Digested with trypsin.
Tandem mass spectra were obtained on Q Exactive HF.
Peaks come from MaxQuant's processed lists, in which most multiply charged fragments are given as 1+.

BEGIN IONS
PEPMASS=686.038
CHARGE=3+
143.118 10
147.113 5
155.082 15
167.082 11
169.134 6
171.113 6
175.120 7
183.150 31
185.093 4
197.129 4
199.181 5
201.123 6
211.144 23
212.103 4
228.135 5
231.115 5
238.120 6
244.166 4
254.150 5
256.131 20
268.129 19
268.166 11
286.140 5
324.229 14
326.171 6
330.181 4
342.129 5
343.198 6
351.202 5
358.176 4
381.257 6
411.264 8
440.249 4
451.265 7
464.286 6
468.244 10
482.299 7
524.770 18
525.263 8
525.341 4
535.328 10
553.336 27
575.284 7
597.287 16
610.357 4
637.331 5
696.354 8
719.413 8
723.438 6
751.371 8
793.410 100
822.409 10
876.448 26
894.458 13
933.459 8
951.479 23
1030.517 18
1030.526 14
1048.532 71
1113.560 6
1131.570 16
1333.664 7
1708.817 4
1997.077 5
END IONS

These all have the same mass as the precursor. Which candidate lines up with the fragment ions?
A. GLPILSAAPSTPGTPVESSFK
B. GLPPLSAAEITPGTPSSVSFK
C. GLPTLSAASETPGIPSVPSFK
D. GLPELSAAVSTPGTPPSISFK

A = GLPILSAAPSTPGTPVESSFK. The matched b and y ions number 13 for A, 3 for B, 4 for C and 3 for D.

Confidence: 99%
Peak labels:
143.118 a2
147.113 y1
155.082 int. PG
167.082 int. PS-H2O
169.134 int. PV-CO
171.113 b2
183.150 int. LP-CO
185.093 int. PS
197.129 int. PV
201.123 int. LS
211.144 int. LP
238.120 int. APS-H2O
256.131 int. APS
268.129 int. PST-H2O
268.166 b3
286.140 int. PST
324.229 int. LPI
326.171 int. PVE
343.198 int. LSAA
468.244 y4
482.299 int. PILSA
524.770 y10^2
553.336 int. PILSAA
597.287 y5
696.354 y6
723.438 b8
793.410 y7
876.448 y8-H2O
894.458 y8
933.459 y9-H2O
951.479 y9
1030.517 y10-H2O
1048.532 y10
1131.570 y11-H2O
1333.664 y13